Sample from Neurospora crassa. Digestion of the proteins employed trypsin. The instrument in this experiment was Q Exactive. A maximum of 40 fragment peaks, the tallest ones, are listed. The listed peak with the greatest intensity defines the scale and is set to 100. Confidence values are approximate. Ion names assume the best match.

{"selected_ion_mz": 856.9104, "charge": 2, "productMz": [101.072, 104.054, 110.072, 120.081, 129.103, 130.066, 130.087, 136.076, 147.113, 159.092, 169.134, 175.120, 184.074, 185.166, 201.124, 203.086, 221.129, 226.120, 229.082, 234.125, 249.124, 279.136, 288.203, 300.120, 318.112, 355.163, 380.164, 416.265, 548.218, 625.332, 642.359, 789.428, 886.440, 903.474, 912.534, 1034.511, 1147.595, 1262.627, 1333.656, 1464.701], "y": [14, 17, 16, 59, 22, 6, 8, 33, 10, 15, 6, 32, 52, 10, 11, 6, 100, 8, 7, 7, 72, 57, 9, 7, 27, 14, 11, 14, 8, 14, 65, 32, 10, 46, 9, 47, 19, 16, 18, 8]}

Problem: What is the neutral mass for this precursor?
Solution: 1711.806 Da, found by subtracting 1.00728 from the m/z and multiplying the difference by 2.

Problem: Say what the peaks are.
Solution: a(2) (221.129), b(2) (249.124), y(5) (642.359), imm. F (120.081), y(8) (1034.511), y(7) (903.474), y(6) (789.428), y(1) (175.120), int(MAD) (318.112), y(9) (1147.595), y(11) (1333.656), imm. M (104.054), y(10) (1262.627), int(PEQ) (355.163), imm. Q (101.072), y(5)-NH3 (625.332), y(3) (416.265), b(3) (380.164), y(7)-NH3 (886.440), y(2) (288.203), b(5)-H2O (548.218), y(12) (1464.701), int(MA) (203.086)

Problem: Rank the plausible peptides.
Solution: TFMADLMNFPEQIR
Certainty: confident, 99%
Other candidates: none close

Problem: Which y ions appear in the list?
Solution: y1, y2, y3, y5, y6, y7, y8, y9, y10, y11 and y12.